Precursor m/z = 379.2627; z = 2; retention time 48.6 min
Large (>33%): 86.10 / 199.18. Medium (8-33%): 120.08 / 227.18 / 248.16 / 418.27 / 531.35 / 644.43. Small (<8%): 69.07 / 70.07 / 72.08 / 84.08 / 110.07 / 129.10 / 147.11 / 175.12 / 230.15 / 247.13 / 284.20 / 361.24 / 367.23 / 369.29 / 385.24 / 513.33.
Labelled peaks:
147.11	y1 +K
248.16	y2 +T
361.24	y3 +I
418.27	y4 +G
531.35	y5 +I
644.43	y6 +L
227.18	b2 +LL
129.10	y1-H2O
230.15	y2-H2O
513.33	y5-H2O
199.18	a2
284.20	int. LIG
385.24	int. IGIT
84.08	immonium K-NH3
86.10	immonium L/I
Proposed peptides:
- LLIGITK 99%
Calculated monoisotopic mass: 756.5109 Da
Share of listed intensity explained: 87%
Bond coverage: 6 of 6
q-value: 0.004
Stretches of unproven order: none

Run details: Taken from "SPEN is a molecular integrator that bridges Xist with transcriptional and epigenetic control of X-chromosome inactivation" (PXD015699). The specimen is from Mus musculus. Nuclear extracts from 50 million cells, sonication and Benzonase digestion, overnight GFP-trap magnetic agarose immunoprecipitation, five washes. Experimental condition: material: nuclear extract; extract: GFP-trap immunoprecipitate. Protease: trypsin. Setup: Q Exactive HF-X, HCD.